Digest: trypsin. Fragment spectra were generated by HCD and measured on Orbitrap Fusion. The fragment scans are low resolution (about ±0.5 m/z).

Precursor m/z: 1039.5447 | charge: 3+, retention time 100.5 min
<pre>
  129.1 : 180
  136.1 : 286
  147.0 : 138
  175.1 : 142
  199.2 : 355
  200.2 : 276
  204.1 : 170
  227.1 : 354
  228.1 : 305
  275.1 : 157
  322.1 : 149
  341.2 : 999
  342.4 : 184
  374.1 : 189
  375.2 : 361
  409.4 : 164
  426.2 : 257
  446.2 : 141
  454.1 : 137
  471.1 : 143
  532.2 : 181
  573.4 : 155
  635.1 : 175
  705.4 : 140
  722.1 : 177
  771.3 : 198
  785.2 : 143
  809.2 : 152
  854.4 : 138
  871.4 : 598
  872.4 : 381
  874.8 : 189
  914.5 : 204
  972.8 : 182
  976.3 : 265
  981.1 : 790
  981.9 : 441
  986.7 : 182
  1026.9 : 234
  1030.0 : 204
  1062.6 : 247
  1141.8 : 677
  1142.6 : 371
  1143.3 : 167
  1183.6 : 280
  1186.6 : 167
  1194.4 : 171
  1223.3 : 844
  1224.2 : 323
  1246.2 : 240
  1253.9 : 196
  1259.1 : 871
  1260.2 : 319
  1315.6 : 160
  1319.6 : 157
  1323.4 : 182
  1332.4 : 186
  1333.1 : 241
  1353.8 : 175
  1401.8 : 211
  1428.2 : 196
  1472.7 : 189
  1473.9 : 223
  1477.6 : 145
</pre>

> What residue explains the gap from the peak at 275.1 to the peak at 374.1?
A gap of 99.0 fits valine (V), residue mass 99.1.

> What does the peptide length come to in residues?
The peptide has 28 residues.

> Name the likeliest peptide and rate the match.
LLNLFAYGTYPDYIASKDSLPELSAVQK
Certainty: 99%

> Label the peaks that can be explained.
341.2 (b3) | 1259.1 (y23(2+)) | 1223.3 (y22(2+)) | 981.1 (y18(2+)) | 1141.8 (y21(2+)) | 871.4 (y8) | 872.4 (y8 M+1) | 199.2 (a2) | 227.1 (b2) | 136.1 (imm Y) | 426.2 (a4) | 1062.6 (y19(2+)) | 1401.8 (y13) | 374.1 (y3) | 874.8 (y16(2+)) | 1472.7 (y14) | 1332.4 (y24(2+)) | 532.2 (y5) | 1186.6 (y11) | 275.1 (y2) | 573.4 (a5) | 854.4 (y8-17) | 147.0 (y1) | 454.1 (b4)

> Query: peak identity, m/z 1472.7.
That peak, m/z 1472.7, is y14: the last 14 residues (ASKDSLPELSAVQK), charge 1+.